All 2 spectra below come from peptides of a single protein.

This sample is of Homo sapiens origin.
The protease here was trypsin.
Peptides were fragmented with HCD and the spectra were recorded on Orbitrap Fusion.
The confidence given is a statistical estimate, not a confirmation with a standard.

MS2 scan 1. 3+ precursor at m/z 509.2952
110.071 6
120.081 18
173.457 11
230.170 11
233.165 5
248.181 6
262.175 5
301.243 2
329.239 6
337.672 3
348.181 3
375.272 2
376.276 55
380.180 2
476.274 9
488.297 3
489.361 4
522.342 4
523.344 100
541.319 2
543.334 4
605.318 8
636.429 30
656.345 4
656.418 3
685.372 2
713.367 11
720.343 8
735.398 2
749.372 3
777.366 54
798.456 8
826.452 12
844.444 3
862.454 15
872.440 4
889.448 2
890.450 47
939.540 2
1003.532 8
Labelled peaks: 376.276 y1; 523.344 y2; 262.175 y2^2; 636.429 y3; 329.239 b1; 476.274 b2; 605.318 b3; 720.343 b4; 777.366 b5; 890.450 b6; 1003.532 b7; 541.319 b3-CH4SO; 656.345 b4-CH4SO; 713.367 b5-CH4SO; 826.452 b6-CH4SO; 872.440 b6-H2O; 939.540 b7-CH4SO; 301.243 a1; 749.372 a5; 862.454 a6; 120.081 imm. F; 230.170 tag ion
Possible sequences:
1. (tmt)-VM(ox)EN(deam)GLLFK(tmt) (0.99)

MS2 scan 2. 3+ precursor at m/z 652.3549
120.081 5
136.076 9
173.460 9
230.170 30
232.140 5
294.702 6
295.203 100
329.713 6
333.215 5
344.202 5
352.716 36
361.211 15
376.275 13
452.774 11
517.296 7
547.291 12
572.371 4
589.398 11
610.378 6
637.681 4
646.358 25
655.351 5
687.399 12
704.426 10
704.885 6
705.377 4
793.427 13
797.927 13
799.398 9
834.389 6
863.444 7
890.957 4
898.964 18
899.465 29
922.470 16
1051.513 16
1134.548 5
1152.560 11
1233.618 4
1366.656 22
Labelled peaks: 376.275 y1; 589.398 y3; 295.203 y3^2; 704.426 y4; 352.716 y4^2; 452.774 y6^2; 517.296 y7^2; 655.351 y9^2; 704.885 y10^2; 797.927 y11^2; 361.211 b1; 547.291 b2; 646.358 b3; 793.427 b4; 922.470 b5; 1051.513 b6; 1152.560 b7; 1366.656 b9; 572.371 y3-NH3; 687.399 y4-NH3; 344.202 y4-NH3^2; 1134.548 b7-H2O; 1233.618 b8-H2O; 333.215 a1; 120.081 imm. F; 230.170 tag ion
Possible sequences:
1. (tmt)-MWVFEETVN(deam)GRK(tmt) (0.99)

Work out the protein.
Glycerol-3-phosphate dehydrogenase 1-like protein (GPD1L, Q8N335).

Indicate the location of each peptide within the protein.
MWVFEETVNGRK (40-51), VMENGLLFK (172-180).

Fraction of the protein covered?
The peptides cover 21 of the 351 residues, i.e. 6%.